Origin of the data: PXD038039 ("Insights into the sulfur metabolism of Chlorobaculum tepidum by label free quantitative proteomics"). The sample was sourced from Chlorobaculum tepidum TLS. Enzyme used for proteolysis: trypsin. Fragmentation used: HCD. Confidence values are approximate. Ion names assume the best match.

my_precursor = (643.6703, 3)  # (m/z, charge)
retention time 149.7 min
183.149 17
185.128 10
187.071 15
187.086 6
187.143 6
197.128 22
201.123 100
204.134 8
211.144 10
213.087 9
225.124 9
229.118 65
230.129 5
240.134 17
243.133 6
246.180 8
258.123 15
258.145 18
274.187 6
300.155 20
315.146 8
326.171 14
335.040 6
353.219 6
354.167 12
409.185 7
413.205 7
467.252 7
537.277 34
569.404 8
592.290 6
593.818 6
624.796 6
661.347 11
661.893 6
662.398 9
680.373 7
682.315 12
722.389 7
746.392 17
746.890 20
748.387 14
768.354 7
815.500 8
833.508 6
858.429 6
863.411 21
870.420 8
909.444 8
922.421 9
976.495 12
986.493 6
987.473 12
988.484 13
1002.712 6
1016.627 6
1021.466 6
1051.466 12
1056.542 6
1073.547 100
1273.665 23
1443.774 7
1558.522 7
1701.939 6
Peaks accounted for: int. LP-CO (183.149), int. LA (185.128), a2 (201.123), y2 (204.134), int. LP (211.144), b2 (229.118), int. AW-CO (230.129), int. AW (258.123), y5-NH3(2+) (258.145), b3 (300.155), int. AWG (315.146), int. PLD (326.171), int. PLDS (413.205), y10(2+) (537.277), y11(2+) (593.818), y6 (661.347), y14(2+) (722.389), y7 (748.387), y8 (863.411), y9 (976.495), y10 (1073.547), y12 (1273.665), y14 (1443.774)
Sequences that fit: {"DLAWGISLPLDSEEAKGK": "very strong, 99%"}
Modifications: none
Formula: C86H137N21O29
Precursor error: -0.0 ppm
Matched intensity: 59%
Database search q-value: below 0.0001
Order not shown by the fragments: D1-L2, G5-I6, E13-K16, G17-K18